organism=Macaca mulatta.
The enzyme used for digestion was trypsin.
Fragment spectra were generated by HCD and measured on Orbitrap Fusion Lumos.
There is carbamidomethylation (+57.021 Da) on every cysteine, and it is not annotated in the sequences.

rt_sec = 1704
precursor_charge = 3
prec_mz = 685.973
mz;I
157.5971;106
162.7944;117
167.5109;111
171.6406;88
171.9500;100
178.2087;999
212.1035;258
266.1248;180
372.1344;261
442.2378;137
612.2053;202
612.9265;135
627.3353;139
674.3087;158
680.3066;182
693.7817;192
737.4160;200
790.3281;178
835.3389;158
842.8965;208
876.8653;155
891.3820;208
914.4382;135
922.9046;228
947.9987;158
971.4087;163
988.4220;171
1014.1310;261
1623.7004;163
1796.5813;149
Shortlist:
#1 PNCPLDKENPTQEDQDR (0.90)
Theoretical neutral mass: 2054.8963 Da; Explained intensity: 31%; Cleavages seen: 6 of 16; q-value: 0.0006; Observed mass: 2054.897 Da; Termini: one end was not made by the enzyme; Stretches of unproven order: P1-N2, P4-D6, K7-N9, Q12-R17
Identified fragments: 212.1035 (b2); 372.1344 (b3); 680.3066 (y11^2); 790.3281 (y6); 842.8965 (y14^2); 891.3820 (y7); 922.9046 (y15^2); 971.4087 (y8-NH3); 988.4220 (y8)